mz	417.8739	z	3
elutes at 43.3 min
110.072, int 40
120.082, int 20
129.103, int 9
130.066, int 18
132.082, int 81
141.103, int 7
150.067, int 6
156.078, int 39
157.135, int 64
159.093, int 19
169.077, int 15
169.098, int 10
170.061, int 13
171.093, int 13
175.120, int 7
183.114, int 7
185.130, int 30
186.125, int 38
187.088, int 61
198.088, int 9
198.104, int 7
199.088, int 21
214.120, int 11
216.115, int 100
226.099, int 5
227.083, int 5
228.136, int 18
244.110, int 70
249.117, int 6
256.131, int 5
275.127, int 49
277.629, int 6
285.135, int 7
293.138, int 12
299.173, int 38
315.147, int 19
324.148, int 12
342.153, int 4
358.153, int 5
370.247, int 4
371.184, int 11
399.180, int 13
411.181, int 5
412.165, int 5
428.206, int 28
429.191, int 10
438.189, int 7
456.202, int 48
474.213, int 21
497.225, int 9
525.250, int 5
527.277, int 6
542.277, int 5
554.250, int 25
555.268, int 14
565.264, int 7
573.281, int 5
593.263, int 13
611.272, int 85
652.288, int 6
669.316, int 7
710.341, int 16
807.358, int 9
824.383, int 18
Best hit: GWAINVGGGFHH
Match confidence: firm, 99%
Formula: C58H78N18O14
Neutral mass: 1250.600 Da
Residues the ladder does not order: G1-W2, G9-F10
Peaks accounted for: immonium H = 110.072; immonium F = 120.082; y1+ = 156.078; immonium W = 159.093; internal VGG = 214.120; a2+ = 216.115; b2-H2O+ = 226.099; b2+ = 244.110; y4++ = 249.117; y2-H2O+ = 275.127; y5++ = 277.629; y2+ = 293.138; internal AIN = 299.173; b3+ = 315.147; internal GGFH = 399.180; y4+ = 497.225; b5-NH3+ = 525.250; b5+ = 542.277; y5+ = 554.250; y6+ = 611.272; y7+ = 710.341; y8-NH3+ = 807.358; y8+ = 824.383

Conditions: The sample was sourced from Homo sapiens. Fragmented by HCD.